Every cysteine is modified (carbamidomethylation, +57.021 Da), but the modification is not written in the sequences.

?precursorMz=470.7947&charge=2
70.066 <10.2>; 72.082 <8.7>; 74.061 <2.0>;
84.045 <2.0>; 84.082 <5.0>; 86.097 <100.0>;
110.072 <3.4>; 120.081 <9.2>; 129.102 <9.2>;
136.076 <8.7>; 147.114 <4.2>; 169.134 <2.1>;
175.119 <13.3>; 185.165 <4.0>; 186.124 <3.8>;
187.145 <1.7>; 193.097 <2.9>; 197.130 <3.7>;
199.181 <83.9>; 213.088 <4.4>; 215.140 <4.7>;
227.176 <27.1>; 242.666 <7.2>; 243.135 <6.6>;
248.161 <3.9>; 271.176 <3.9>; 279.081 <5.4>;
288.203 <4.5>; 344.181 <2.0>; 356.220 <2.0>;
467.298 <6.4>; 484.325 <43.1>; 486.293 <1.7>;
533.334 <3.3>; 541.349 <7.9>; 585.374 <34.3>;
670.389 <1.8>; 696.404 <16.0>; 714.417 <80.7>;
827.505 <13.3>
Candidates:
  LLETPVLR - 0.99
Modified residues: none
Chemical formula: C43H77N11O12
Backbone bonds with an ion: 6 of 7
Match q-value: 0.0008
Order taken from the database: P5-V6
Peak assignments:
P immonium	70.066
V immonium	72.082
T immonium	74.061
E-H2O immonium	84.045
L/I immonium	86.097
int. PV-CO	169.134
y1	175.119
int. PV	197.130
a2	199.181
int. LE-CO	215.140
b2	227.176
y4++	242.666
int. LE	243.135
y2-NH3	271.176
y2	288.203
int. LET	344.181
b3	356.220
y4-NH3	467.298
y4	484.325
y5	585.374
y6-H2O	696.404
y6	714.417
y7	827.505

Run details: Origin (species): Verticillium dahliae JR2. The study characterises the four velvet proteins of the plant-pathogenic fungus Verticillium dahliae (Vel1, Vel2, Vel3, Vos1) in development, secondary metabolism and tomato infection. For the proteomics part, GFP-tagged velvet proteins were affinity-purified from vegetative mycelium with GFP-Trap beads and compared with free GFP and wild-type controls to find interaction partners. The sample: strain: JR2; material: mycelium; medium: potato dextrose medium; time: 72 h growth; extract: GFP-Trap affinity pull-down. The peptides result from digestion with trypsin. The data come from Q Exactive HF. These are deconvoluted peaks, so an ion of higher charge, the precursor included, can appear at its 1+ m/z.